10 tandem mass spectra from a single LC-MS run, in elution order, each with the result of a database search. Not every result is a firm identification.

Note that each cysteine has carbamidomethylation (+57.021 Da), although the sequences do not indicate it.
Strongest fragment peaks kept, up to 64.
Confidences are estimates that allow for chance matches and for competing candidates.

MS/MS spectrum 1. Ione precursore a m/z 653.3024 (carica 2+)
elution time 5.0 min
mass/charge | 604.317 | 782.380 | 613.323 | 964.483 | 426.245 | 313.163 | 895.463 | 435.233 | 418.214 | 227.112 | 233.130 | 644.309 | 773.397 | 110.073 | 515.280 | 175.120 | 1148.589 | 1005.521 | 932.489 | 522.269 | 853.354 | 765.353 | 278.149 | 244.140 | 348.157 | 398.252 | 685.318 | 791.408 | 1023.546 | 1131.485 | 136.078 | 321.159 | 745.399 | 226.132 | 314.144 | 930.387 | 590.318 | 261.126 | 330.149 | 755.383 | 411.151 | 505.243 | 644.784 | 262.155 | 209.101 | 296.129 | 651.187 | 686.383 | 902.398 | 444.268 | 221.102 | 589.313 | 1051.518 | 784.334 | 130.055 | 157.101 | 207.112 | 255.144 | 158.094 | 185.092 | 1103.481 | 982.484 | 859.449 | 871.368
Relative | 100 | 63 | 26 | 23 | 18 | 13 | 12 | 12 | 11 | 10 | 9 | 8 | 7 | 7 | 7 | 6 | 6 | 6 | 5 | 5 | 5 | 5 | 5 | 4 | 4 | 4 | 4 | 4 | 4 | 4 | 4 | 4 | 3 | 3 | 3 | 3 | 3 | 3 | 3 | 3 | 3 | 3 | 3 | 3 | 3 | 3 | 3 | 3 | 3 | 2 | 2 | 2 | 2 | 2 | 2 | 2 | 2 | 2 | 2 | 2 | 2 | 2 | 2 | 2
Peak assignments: y1 +R at 175.120 | y3 +PY at 435.233 | y4 +S at 522.269 | y6 +PY at 782.380 | y7 +L at 895.463 | b2 +SR at 244.140 | b6 at 784.334 | b7 +S at 871.368 | b9 +PY at 1131.485 | y1-NH3 at 158.094 | y2-NH3 at 321.159 | y4-NH3 at 505.243 | y6-NH3 at 765.353 | y8-H3PO4 at 964.483 | b2-H2O at 226.132 | b2-NH3 at 227.112 | b3-H3PO4 at 313.163 | b4-H3PO4 at 426.245 | b5-H3PO4^2 at 262.155 | b7-H3PO4 at 773.397 | b7-H2O at 853.354 | precursor-H3PO4^2 at 604.317 | precursor-NH3^2 at 644.784 | internal SP at 185.092 | internal PYS at 348.157 | imm(Y) at 136.078
Sequence: SRS[Phospho]LPYSPYR [0.99]

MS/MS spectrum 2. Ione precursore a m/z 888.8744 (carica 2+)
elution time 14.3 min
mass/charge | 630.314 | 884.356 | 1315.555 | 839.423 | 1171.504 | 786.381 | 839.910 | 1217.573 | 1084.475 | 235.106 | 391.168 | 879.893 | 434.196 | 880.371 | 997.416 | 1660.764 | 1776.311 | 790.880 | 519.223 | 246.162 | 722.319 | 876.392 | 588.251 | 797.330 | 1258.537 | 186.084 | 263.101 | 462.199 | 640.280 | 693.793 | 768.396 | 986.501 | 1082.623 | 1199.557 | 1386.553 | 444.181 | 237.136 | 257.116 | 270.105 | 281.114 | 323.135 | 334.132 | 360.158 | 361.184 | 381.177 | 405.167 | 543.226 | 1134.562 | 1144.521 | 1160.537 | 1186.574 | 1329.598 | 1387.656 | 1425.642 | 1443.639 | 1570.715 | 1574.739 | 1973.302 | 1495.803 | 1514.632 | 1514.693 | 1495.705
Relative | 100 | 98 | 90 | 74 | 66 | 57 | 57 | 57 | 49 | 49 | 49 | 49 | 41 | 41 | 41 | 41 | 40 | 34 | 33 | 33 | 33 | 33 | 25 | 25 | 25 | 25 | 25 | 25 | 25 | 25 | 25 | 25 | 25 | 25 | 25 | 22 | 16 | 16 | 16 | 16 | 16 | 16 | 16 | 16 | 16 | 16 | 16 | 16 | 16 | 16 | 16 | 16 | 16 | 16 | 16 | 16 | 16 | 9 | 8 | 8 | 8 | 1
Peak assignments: y3 +DAR at 361.184 | y6 +PTA at 630.314 | y7 +S[Phospho] at 797.330 | y8 +S at 884.356 | y9 +L at 997.416 | y10 +S at 1084.475 | y11 +S at 1171.504 | y12 +S at 1258.537 | y13 +G at 1315.555 | y14^2 +A at 693.793 | y15 +G at 1443.639 | y15^2 at 722.319 | y16 +A at 1514.632 | b2 +DF at 263.101 | b4 +AG at 391.168 | b5 +A at 462.199 | b6 +G at 519.223 | y8-H3PO4 at 786.381 | y10-H3PO4 at 986.501 | y12-H3PO4 at 1160.537 | y13-H3PO4 at 1217.573 | b5-H2O at 444.181 | b7-H2O at 588.251 | a2 at 235.106 | precursor-NH3^2 at 880.371
Sequence: DFAGAGSSSLSS[Phospho]PTADAR [0.95]

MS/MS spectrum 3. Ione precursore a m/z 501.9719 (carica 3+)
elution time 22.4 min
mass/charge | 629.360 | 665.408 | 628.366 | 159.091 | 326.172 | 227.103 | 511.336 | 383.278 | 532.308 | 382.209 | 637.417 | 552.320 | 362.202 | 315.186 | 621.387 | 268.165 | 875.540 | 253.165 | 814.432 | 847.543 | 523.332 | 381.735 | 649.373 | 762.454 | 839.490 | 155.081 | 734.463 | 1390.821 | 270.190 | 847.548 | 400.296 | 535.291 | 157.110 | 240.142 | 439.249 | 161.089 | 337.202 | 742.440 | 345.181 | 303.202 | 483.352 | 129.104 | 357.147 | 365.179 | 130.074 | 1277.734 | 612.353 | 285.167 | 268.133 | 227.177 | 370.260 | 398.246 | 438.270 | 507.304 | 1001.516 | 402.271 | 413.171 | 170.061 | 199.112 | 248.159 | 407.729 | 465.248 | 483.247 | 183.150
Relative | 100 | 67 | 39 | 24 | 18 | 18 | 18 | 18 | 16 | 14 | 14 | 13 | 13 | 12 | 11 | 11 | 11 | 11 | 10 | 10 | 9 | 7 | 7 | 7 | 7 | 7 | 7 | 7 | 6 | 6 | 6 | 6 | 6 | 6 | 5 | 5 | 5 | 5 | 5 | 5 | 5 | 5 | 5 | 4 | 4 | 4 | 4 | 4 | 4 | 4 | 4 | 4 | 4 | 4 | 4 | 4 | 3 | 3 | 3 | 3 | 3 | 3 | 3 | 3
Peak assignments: y2 +TK at 248.159 | y3 +N at 362.202 | y5 +GL at 532.308 | y6 +P at 629.360 | y6^2 at 315.186 | y7 +L at 742.440 | y8 +P at 839.490 | y12 at 1277.734 | y13 +L at 1390.821 | b2 +IL at 227.177 | b3 +R at 383.278 | b4 +Q at 511.336 | b6 +PG at 665.408 | b7 +P at 762.454 | b7^2 at 381.735 | b8 +L at 875.540 | b8^2 at 438.270 | y3-NH3 at 345.181 | y11-H2O^2 at 552.320 | a6 at 637.417 | a7 at 734.463 | a8 at 847.548 | internal PG at 155.081 | internal GPL at 268.165 | internal LR at 270.190 | internal RQ at 285.167 | internal PGLN at 382.209
Sequence: ILRQPGPLPGLNTK [0.99]

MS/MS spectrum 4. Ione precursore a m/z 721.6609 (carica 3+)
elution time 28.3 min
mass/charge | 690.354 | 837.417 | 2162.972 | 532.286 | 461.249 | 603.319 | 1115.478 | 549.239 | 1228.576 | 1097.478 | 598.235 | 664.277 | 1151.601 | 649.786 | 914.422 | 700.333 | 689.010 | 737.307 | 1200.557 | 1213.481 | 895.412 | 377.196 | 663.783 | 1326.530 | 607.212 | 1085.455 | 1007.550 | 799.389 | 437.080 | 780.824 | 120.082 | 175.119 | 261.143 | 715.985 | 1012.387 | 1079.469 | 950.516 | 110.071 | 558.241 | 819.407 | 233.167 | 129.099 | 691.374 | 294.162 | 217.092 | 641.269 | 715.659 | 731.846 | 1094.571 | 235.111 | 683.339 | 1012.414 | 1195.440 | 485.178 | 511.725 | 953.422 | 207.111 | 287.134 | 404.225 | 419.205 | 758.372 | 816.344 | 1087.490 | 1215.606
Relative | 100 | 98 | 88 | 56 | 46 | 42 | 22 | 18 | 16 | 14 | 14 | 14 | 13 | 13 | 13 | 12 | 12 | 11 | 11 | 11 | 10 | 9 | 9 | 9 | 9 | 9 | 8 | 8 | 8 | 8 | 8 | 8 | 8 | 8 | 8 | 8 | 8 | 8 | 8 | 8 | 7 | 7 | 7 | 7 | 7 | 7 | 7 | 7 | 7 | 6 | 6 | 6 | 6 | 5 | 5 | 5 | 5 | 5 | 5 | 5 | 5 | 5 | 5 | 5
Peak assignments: y1 +R at 175.119 | y4 +SAA at 404.225 | y5 +G at 461.249 | y6 +A at 532.286 | y7 +A at 603.319 | y8 +S at 690.354 | y9 +F at 837.417 | y10 +L at 950.516 | y12 +SG at 1094.571 | y13 +G at 1151.601 | y15^2 +VD at 683.339 | b2 +HR at 294.162 | b8 at 1012.387 | b11 +GSG at 1213.481 | b12 +L at 1326.530 | b12^2 at 663.783 | b13^2 +F at 737.307 | b14^2 +S at 780.824 | b15^2 +A at 816.344 | y9-H2O at 819.407 | b4-NH3 at 607.212 | b7-H3PO4 at 799.389 | b8-H3PO4 at 914.422 | b11-H3PO4 at 1115.478 | b11-H2O at 1195.440 | b11-H3PO4^2 at 558.241 | b11-H2O^2 at 598.235 | b12-H3PO4 at 1228.576 | b14-H3PO4^2 at 731.846 | precursor-H3PO4^3 at 689.010 | precursor-H2O^3 at 715.659 | precursor-NH3^3 at 715.985 | precursor at 2162.972 | internal SAAG at 287.134 | imm(H) at 110.071 | imm(F) at 120.082
Sequence: HRYS[Phospho]SSVDGSGLFSAAGSAAR [0.40]; or HRYSS[Phospho]SVDGSGLFSAAGSAAR [0.30]; or HRYSSS[Phospho]VDGSGLFSAAGSAAR [0.25]

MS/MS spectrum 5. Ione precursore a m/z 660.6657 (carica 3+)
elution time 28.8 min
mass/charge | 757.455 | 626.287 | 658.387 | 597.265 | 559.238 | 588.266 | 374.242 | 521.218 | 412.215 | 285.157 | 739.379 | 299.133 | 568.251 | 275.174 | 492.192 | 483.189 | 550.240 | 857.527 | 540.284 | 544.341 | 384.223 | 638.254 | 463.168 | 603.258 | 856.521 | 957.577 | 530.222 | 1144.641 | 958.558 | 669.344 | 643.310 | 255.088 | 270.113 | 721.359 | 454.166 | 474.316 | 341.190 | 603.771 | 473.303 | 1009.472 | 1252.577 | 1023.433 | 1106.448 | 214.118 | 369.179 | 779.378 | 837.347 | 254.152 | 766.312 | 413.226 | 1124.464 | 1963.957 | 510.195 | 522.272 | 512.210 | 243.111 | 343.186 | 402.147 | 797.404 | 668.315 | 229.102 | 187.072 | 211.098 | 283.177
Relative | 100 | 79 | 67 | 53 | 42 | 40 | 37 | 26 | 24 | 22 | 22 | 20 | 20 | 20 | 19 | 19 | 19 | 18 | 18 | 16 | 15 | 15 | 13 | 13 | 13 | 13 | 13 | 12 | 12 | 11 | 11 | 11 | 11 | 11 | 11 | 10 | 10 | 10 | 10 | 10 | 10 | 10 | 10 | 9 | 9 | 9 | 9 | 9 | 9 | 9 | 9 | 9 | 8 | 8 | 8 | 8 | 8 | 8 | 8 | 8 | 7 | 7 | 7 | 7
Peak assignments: y3 +GAK at 275.174 | y4 +V at 374.242 | y5 +V at 473.303 | y6 +A at 544.341 | y7 +N at 658.387 | y8 +V at 757.455 | y9 +V at 856.521 | y10 +T at 957.577 | b5 at 510.195 | b6 +Q at 638.254 | b7 +Q at 766.312 | b8 +A at 837.347 | b10 +GE at 1023.433 | b11 +T at 1124.464 | b4-H3PO4 at 299.133 | b5-H3PO4 at 412.215 | b5-H2O at 492.192 | b6-H3PO4 at 540.284 | b8-H3PO4 at 739.379 | b11-H2O at 1106.448 | internal GE at 187.072 | internal VN at 214.118 | internal VNA at 285.157 | internal VVNA at 384.223
Sequence: TGS[Phospho]ALQQAGETVVNAVVGAK [0.70]; or T[Phospho]GSALQQAGETVVNAVVGAK [0.25]

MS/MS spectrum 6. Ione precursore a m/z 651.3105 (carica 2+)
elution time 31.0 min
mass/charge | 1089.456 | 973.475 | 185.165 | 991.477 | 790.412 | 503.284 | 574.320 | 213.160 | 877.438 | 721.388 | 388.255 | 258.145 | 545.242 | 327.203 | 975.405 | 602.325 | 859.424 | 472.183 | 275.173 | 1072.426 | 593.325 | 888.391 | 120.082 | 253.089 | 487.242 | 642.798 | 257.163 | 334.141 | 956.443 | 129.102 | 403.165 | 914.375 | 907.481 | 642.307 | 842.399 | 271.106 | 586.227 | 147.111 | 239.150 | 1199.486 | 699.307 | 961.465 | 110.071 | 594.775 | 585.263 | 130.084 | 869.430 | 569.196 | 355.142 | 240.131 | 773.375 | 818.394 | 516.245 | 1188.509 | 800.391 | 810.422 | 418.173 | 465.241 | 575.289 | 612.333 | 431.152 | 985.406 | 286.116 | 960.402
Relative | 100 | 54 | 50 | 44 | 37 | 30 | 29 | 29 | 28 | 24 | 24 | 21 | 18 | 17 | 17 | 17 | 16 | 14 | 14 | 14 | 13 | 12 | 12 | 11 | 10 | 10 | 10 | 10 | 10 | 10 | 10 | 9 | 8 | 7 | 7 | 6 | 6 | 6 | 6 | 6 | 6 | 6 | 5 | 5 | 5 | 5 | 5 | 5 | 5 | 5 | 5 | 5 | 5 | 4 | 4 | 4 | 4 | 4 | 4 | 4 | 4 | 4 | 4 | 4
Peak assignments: y1 +K at 147.111 | y2 +Q at 275.173 | y3 +L at 388.255 | y4 +D at 503.284 | y5 +A at 574.320 | y6 +F at 721.388 | y7 +S[Phospho] at 888.391 | y8 +S at 975.405 | y9 +N at 1089.456 | y9^2 at 545.242 | y10 +V at 1188.509 | y10^2 at 594.775 | b2 +LV at 213.160 | b3 +N at 327.203 | b8 at 914.375 | y1-H2O at 129.102 | y1-NH3 at 130.084 | y2-H2O at 257.163 | y2-NH3 at 258.145 | y7-H3PO4 at 790.412 | y8-H3PO4 at 877.438 | y9-H3PO4 at 991.477 | y9-NH3 at 1072.426 | a2 at 185.165 | precursor-H3PO4^2 at 602.325 | precursor-H2O^2 at 642.307 | precursor-NH3^2 at 642.798 | internal FAD at 334.141 | imm(F) at 120.082
Sequence: LVNSS[Phospho]FADLQK [0.90]

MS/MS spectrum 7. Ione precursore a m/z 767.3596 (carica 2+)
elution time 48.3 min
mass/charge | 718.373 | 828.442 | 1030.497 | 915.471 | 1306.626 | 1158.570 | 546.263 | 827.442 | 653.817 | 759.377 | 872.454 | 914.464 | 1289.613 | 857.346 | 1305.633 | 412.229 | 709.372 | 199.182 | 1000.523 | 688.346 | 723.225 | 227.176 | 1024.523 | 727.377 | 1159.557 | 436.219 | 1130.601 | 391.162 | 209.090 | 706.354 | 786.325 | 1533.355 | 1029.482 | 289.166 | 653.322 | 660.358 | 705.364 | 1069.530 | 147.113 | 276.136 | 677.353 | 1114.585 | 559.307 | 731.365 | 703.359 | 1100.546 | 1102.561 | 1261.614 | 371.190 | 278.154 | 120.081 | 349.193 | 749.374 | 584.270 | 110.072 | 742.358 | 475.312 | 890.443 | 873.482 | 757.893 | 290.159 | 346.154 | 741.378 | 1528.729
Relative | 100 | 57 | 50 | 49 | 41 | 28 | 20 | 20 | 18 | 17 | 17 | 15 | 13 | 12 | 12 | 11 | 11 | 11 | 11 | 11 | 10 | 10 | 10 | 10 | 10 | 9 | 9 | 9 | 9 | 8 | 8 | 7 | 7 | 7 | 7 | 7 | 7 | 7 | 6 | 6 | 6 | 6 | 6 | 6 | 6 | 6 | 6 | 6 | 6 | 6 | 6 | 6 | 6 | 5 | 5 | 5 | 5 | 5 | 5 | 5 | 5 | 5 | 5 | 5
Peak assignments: y1 +K at 147.113 | y2 +M at 278.154 | y3 +A at 349.193 | y4 +S at 436.219 | y6 +LQ at 677.353 | y9 +FEA at 1024.523 | b6 at 786.325 | b7 +A at 857.346 | y5-H2O at 546.263 | y7-NH3 at 731.365 | b4-H3PO4 at 412.229 | b5-H3PO4 at 559.307 | b6-H3PO4 at 688.346 | b7-H3PO4 at 759.377 | b8-H3PO4 at 872.454 | b9-H3PO4 at 1000.523 | b10-H2O^2 at 584.270 | b11-H3PO4 at 1158.570 | b12-H3PO4 at 1289.613 | precursor-H3PO4^2 at 718.373 | imm(F) at 120.081
Sequence: RVSS[Phospho]FEALQSAMK [0.60]; or RVS[Phospho]SFEALQSAMK [0.35]

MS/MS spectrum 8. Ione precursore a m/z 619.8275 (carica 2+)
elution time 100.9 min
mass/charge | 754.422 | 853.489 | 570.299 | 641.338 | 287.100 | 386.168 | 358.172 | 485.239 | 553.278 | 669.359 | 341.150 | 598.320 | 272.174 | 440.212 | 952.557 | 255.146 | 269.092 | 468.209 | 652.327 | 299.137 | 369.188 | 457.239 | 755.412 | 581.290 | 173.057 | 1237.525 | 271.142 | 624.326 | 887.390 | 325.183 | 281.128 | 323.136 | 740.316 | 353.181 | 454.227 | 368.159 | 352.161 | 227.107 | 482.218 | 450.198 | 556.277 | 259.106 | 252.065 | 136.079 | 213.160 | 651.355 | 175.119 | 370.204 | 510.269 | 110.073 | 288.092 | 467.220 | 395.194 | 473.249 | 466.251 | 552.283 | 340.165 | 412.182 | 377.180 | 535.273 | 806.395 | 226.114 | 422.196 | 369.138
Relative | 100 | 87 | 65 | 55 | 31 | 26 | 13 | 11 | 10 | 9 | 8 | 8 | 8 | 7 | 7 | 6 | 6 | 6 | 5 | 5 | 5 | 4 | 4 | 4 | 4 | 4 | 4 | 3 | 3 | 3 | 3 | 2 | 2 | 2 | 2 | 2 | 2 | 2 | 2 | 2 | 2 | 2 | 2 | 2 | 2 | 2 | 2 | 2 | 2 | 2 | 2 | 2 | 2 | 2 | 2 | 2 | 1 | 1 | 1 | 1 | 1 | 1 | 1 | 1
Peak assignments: y1 +R at 175.119 | y2 +P at 272.174 | y4 +SN at 473.249 | y5 +P at 570.299 | y6 +A at 641.338 | y7 +L at 754.422 | y8 +V at 853.489 | y9 +V at 952.557 | b2 +DG at 173.057 | b3 +N at 287.100 | b4 +V at 386.168 | b5 +V at 485.239 | b6 +L at 598.320 | b7 +A at 669.359 | y2-NH3 at 255.146 | y3-NH3 at 369.188 | y5-H2O at 552.283 | y5-NH3 at 553.278 | b3-H2O at 269.092 | b4-H2O at 368.159 | b4-NH3 at 369.138 | b5-H2O at 467.220 | b5-NH3 at 468.209 | b6-NH3 at 581.290 | b7-H2O at 651.355 | b7-NH3 at 652.327 | a3 at 259.106 | a4 at 358.172 | a5 at 457.239 | internal VL at 213.160 | internal GNV at 271.142 | internal PSN-H2O at 281.128 | internal PSN at 299.137
Sequence: DGNVVLAPSNPR [0.99]

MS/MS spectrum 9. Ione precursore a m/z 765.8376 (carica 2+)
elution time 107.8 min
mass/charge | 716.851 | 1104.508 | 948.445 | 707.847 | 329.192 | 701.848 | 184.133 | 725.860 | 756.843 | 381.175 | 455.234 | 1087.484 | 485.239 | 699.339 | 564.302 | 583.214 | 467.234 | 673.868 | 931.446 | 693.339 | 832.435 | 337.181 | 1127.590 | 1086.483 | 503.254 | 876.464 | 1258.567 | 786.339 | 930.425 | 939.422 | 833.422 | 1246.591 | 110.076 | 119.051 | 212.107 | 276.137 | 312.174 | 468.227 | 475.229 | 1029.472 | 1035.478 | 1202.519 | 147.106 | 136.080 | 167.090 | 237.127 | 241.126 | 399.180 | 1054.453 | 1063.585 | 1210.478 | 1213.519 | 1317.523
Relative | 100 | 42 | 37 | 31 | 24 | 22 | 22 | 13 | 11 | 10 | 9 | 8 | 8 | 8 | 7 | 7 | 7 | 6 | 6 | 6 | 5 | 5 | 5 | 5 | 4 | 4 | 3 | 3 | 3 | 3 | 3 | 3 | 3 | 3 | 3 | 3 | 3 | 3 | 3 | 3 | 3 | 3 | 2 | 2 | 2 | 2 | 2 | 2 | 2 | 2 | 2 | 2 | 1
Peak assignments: y3 +PGR at 329.192 | y5 +SS[Phospho] at 583.214 | y13 at 1317.523 | b9 at 833.422 | b10 +D at 948.445 | b11 +S at 1035.478 | y5-H3PO4 at 485.239 | b10-H2O at 930.425 | b12-H3PO4 at 1104.508 | b14-H3PO4 at 1258.567 | precursor-H3PO4^2 at 716.851 | precursor-H2O^2 at 756.843
Sequence: RGGGSTLGFDSS[Phospho]PGR [0.90]

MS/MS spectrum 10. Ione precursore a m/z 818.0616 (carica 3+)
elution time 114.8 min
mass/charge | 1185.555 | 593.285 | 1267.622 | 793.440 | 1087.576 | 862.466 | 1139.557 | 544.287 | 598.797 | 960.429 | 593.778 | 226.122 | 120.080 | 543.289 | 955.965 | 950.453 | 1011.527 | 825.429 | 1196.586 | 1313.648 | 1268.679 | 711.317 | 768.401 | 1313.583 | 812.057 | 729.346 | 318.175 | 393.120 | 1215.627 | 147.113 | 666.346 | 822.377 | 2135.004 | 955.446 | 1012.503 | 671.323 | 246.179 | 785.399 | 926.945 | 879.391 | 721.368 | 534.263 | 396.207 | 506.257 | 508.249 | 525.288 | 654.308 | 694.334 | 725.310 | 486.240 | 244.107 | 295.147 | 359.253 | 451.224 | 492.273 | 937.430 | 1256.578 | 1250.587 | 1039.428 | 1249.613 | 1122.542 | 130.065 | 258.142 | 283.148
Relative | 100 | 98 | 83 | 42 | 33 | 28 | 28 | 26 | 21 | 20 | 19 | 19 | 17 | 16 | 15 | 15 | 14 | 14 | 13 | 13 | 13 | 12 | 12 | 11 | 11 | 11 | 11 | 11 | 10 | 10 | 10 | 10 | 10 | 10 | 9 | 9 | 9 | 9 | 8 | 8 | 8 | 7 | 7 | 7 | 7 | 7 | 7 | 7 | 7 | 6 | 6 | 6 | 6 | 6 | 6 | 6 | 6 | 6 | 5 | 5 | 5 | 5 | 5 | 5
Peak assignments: y1 +K at 147.113 | y2 +V at 246.179 | y7 at 793.440 | y8 +S[Phospho] at 960.429 | y10 +PQ at 1185.555 | y10^2 at 593.285 | y11 +A at 1256.578 | y17^2 at 926.945 | y18^2 +G at 955.446 | y20 +PQ at 2135.004 | b3 +IGF at 318.175 | b5 +PQ at 543.289 | b8 +GPA at 768.401 | b9 +G at 825.429 | b11 +WQ at 1139.557 | b12 +G at 1196.586 | b13 +A at 1267.622 | y8-H3PO4 at 862.466 | y10-H3PO4 at 1087.576 | y10-H3PO4^2 at 544.287 | y12-H3PO4 at 1215.627 | b5-H2O at 525.288 | b11-NH3 at 1122.542 | b13-H2O at 1249.613 | b13-NH3 at 1250.587 | precursor-H3PO4^3 at 785.399 | precursor-H2O^3 at 812.057 | internal GW at 244.107 | internal PQS[Phospho] at 393.120 | internal PQGPAG at 508.249 | imm(F) at 120.080
Sequence: IGFPQGPAGWQGAPQS[Phospho]PSSYIVK [0.98]

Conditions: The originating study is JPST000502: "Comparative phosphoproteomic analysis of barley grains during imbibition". Embryos from imbibed half-grains were extracted in 8 M urea, digested with Lys-C and trypsin, and SDB-XC desalted. Phosphopeptides were enriched by HAMMOC titania tips and analysed by LC-MS/MS on a TripleTOF 5600. The sample: organism: Hordeum vulgare; strain: Golden Promise; material: embryo; extract: phosphopeptide enrichment (HAMMOC, titania). Digestion of the proteins employed trypsin. Spectra from TripleTOF 5600.